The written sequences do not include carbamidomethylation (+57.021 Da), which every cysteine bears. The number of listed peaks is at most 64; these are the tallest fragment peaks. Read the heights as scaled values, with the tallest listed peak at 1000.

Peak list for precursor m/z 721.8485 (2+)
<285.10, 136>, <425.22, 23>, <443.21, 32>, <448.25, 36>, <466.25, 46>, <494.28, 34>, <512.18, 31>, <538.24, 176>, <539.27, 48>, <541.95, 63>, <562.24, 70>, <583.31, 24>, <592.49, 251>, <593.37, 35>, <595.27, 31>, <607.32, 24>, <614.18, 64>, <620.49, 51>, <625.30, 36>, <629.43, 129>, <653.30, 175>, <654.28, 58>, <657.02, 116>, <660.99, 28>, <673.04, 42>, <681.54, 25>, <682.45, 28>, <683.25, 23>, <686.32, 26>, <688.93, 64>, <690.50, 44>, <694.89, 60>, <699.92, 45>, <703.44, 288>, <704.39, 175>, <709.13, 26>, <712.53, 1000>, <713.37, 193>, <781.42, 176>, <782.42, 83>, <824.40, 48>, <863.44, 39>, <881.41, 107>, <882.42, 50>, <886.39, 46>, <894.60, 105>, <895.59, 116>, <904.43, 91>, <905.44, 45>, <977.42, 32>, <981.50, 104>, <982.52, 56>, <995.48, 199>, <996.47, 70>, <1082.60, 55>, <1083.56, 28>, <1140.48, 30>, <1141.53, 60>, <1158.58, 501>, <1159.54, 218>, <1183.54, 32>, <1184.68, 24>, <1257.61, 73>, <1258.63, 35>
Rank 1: NAVYNGTGAETFAK
Probability correct: 99%
PTMs: none
Elemental formula: C63H95N17O22
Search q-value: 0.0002
Neutral mass: 1441.682 Da
Residues whose order the peaks leave open: N1-A2, T7-A9, T11-K14
Peak identities: {"b3": 285.10, "y4": 466.25, "b5": 562.24, "y5": 595.27, "y12²⁺": 629.43, "parent-H2O²⁺": 712.53, "y8": 824.40, "y9-H2O": 863.44, "y9": 881.41, "y9 iso1": 882.42, "y10": 995.48, "y10 iso1": 996.47, "y11-H2O": 1140.48, "y11-NH3": 1141.53, "y11": 1158.58, "y11 iso1": 1159.54, "y12": 1257.61, "y12 iso1": 1258.63}

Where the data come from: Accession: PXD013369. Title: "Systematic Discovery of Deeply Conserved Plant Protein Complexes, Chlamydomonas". In terms of species, the sample is from Chlamydomonas reinhardtii. Experimental condition: run type: fraction series; material: whole cells; fraction: 50. The peptides come from proteins digested with trypsin. Spectra were acquired by CID fragmentation. Fragment m/z values are accurate only to about 0.5.